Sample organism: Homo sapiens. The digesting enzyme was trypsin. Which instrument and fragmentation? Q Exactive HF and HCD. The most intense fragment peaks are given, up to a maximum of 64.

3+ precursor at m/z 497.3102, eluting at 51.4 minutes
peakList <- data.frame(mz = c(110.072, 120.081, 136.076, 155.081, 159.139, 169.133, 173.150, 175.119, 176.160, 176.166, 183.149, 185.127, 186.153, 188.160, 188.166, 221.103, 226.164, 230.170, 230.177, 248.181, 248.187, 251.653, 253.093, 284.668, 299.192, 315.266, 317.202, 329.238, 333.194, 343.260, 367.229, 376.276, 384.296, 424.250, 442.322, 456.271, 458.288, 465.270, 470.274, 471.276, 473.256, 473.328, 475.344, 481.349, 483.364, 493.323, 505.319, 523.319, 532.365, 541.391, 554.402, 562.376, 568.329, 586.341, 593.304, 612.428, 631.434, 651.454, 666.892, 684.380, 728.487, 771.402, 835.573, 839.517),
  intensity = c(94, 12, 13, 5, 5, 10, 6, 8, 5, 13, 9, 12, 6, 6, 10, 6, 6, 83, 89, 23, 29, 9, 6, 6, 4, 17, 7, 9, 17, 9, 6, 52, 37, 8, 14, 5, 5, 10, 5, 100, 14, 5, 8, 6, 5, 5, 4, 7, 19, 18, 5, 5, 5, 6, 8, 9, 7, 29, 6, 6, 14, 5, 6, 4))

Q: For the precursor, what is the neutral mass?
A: 1488.909 Da, found by subtracting 1.00728 from the m/z and multiplying the difference by 3.

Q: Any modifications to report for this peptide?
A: Yes. Mods: a TMT 6/10/11-plex tag on the N-terminus and a TMT 6/10/11-plex tag on K11.

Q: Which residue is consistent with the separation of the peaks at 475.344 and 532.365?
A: Between the peaks lies a gap of 57.021, matching glycine (G), for which the residue mass is 57.021.

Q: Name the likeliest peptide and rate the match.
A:
* (tmt)-SPGPPPPVGVK(tmt) (99%)

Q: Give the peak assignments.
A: b3 = 471.276, intact tag = 230.170, y1 = 376.276, y3 = 532.365, y5 = 728.487, y2 = 475.344, b1 = 317.202, y4 = 631.434, b4 = 568.329

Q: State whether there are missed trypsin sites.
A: No site was missed.